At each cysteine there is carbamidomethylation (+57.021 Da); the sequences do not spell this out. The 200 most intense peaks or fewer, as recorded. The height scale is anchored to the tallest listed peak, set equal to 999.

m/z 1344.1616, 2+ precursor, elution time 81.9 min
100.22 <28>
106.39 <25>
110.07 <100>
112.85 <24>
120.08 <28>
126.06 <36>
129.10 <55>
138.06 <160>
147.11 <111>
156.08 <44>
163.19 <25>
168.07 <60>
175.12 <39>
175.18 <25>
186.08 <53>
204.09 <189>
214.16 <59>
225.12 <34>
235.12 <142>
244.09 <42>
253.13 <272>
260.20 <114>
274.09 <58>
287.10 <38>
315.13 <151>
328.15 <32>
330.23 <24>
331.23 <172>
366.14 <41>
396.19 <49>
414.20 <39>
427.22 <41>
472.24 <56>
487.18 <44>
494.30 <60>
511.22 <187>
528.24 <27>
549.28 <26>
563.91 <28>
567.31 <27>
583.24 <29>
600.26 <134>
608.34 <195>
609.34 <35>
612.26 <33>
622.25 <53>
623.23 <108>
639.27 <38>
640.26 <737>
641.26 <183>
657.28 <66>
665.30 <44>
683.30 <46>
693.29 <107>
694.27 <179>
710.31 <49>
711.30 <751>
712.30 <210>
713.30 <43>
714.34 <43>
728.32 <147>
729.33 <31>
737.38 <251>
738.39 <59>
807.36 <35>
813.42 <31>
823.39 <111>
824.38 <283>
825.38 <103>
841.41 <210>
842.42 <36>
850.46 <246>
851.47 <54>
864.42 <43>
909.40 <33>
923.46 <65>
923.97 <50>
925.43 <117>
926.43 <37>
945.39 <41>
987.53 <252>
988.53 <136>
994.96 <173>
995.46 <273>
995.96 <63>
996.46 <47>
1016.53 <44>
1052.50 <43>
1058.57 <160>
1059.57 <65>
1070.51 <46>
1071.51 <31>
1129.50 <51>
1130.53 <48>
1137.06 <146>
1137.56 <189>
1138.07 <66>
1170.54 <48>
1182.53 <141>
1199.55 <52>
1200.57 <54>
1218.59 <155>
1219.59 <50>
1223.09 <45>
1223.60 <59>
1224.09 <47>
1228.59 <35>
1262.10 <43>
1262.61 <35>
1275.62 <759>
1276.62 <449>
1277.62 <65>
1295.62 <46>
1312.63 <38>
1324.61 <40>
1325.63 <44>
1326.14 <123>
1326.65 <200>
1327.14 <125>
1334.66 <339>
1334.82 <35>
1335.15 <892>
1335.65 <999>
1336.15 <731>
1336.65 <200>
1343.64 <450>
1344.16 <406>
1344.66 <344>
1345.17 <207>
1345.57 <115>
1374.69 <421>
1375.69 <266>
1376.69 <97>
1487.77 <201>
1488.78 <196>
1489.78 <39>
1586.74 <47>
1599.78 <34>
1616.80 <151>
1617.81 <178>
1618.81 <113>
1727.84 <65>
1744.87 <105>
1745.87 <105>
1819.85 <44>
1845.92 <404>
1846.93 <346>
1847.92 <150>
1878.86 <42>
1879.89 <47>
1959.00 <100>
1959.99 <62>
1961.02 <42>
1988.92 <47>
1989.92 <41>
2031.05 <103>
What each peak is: 110.07 imm. H | 129.10 y1-H2O+ | 147.11 y1+ | 214.16 a2+ | 225.12 b2-NH3+ | 244.09 NE internal | 260.20 y2+ | 287.10 GDN internal | 315.13 NEA internal | 331.23 y3+ | 396.19 b4-H2O+ | 414.20 b4+ | 472.24 ITQE internal | 494.30 y4+ | 511.22 b5-NH3+ | 528.24 b5+ | 608.34 y5+ | 609.34 y5+ isotope | 639.27 b6-H2O+ | 640.26 b6-NH3+ | 641.26 b6-NH3+ isotope | 657.28 b6+ | 710.31 b7-H2O+ | 711.30 b7-NH3+ | 712.30 b7-NH3+ isotope | 728.32 b7+ | 729.33 b7+ isotope | 737.38 y6+ | 738.39 y6+ isotope | 823.39 b8-H2O+ | 824.38 b8-NH3+ | 841.41 b8+ | 850.46 y7+ | 851.47 y7+ isotope | 864.42 y15-NH3++ | 923.46 y16++ | 923.97 y16++ isotope | 925.43 b9-NH3+ | 926.43 b9-NH3+ isotope | 987.53 y8+ | 988.53 y8+ isotope | 1052.50 b10-H2O+ | 1058.57 y9+ | 1059.57 y9+ isotope | 1070.51 b10+ | 1071.51 b10+ isotope | 1137.06 y20++ | 1137.56 y20++ isotope | 1138.07 y20++ 2nd isotope | 1182.53 b11-NH3+ | 1199.55 b11+ | 1200.57 y10-H2O+ | 1218.59 y10+ | 1219.59 y10+ isotope | 1223.09 y22++ | 1223.60 y22++ isotope | 1224.09 y22++ 2nd isotope | 1262.10 b23-NH3++ | 1262.61 b23-NH3++ isotope | 1275.62 y11+ | 1276.62 y11+ isotope | 1277.62 y11+ 2nd isotope | 1295.62 b12-NH3+ | 1312.63 b12+ | 1334.66 parent-H2O++ | 1335.15 parent-NH3++ | 1335.65 parent-NH3++ isotope | 1336.15 parent-NH3++ 2nd isotope | 1336.65 parent-NH3++ 3rd isotope | 1374.69 y12+ | 1375.69 y12+ isotope | 1376.69 y12+ 2nd isotope | 1487.77 y13+ | 1488.78 y13+ isotope | 1489.78 y13+ 2nd isotope | 1599.78 y14-NH3+ | 1616.80 y14+ | 1617.81 y14+ isotope | 1618.81 y14+ 2nd isotope | 1727.84 y15-NH3+ | 1744.87 y15+ | 1745.87 y15+ isotope | 1819.85 b17-NH3+ | 1845.92 y16+ | 1846.93 y16+ isotope | 1847.92 y16+ 2nd isotope | 1959.00 y17+ | 1959.99 y17+ isotope
Sequence: QLGDNEAITQEIVGCAHLENYALK selected as M+1
Chance of being right: 90%
Formula: C115H184N32O40S; Matched intensity: 72%; Source protein: Vacuolar protein sorting-associated protein VTA1 homolog (VTA1, Q9NP79); Residues: 73-96; Observed mass: 2686.309 Da (M+1 peak)

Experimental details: Biological source: Homo sapiens. Digest: trypsin. Fragmentation used: HCD.